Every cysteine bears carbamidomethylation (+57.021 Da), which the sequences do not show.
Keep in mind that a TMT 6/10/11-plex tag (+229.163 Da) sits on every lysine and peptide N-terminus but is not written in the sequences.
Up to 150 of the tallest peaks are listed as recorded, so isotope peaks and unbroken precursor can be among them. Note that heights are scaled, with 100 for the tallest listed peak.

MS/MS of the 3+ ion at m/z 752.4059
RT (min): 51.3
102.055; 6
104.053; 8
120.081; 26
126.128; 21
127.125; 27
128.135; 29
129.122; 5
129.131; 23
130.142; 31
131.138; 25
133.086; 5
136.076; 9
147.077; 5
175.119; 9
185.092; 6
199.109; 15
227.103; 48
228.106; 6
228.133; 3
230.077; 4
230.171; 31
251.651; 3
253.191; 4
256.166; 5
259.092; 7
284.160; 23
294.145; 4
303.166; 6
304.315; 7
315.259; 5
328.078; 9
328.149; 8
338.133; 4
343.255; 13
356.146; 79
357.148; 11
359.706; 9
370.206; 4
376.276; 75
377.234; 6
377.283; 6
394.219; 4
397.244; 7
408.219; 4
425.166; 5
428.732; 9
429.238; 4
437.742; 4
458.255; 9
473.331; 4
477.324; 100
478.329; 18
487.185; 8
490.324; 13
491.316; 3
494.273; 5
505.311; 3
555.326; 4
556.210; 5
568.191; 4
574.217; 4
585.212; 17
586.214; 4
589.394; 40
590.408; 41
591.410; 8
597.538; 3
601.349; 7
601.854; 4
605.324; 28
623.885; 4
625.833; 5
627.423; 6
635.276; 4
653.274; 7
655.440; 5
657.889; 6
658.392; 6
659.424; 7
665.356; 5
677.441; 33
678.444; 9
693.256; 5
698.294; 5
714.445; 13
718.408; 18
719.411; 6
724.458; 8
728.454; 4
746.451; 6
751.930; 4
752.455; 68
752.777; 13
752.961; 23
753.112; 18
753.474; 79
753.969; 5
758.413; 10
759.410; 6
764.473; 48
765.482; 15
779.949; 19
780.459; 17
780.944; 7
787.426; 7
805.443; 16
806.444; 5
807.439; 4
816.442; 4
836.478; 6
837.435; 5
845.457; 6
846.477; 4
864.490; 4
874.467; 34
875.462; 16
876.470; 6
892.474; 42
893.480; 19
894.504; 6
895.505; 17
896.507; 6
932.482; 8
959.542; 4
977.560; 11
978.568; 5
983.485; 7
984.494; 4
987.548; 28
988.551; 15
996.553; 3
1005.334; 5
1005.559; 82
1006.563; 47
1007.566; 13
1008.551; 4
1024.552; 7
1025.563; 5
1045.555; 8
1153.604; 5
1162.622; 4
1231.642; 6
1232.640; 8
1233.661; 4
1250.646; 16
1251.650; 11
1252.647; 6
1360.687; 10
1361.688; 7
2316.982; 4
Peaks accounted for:
102.055 immonium E
104.053 immonium M
120.081 immonium F
126.128 reporter
127.125 reporter
128.135 reporter
129.131 reporter
130.142 reporter
131.138 reporter
199.109 internal-PE-CO
227.103 internal-PE
228.106 internal-PE isotope
230.171 tag ion
259.092 internal-EE
338.133 internal-PEE-H2O
356.146 internal-PEE
357.148 internal-PEE isotope
376.276 y1
377.283 y1 isotope
458.255 b2
477.324 y2
478.329 y2 isotope
487.185 internal-PEEM
574.217 internal-PEEMS
590.408 y3
591.410 y3 isotope
605.324 b3
625.833 y9^2+
659.424 y4-H2O
677.441 y4
678.444 y4 isotope
718.408 b4
719.411 b4 isotope
746.451 y5-H2O
764.473 y5
765.482 y5 isotope
787.426 b5-H2O
805.443 b5
806.444 b5 isotope
874.467 b6-H2O
875.462 b6-H2O isotope
876.470 b6-H2O 2nd isotope
892.474 b6
893.480 b6 isotope
895.505 y6
896.507 y6 isotope
977.560 a7
978.568 a7 isotope
987.548 b7-H2O
988.551 b7-H2O isotope
1005.559 b7
1006.563 b7 isotope
1007.566 b7 2nd isotope
1024.552 y7
1025.563 y7 isotope
1153.604 y8
1231.642 b9
1232.640 y9-H2O
1250.646 y9
1251.650 y9 isotope
1252.647 y9 2nd isotope
1360.687 b10
1361.688 b10 isotope
Peptide call: NNFLSSLPEEMSSLTK - 99%
Modifications: only the fixed ones; Elemental formula: C93[13C]8H165N21[15N]2O32S; Bonds covered: 14 of 15; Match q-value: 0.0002; Protein match: Leucine rich repeat containing 40 (Lrrc40, A0A8I6GL58); Protein's organism: Rattus norvegicus; Residues the ladder does not order: N1-N2

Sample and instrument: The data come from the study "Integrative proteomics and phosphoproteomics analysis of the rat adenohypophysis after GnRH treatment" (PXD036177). The sample material stems from Rattus norvegicus. Recorded for this sample: material: adenohypophysis; multiplexed conditions: negative control and GnRH (gonadorelin) treated. Protein digestion was performed with trypsin. Instrument and fragmentation method: Q Exactive HF, HCD.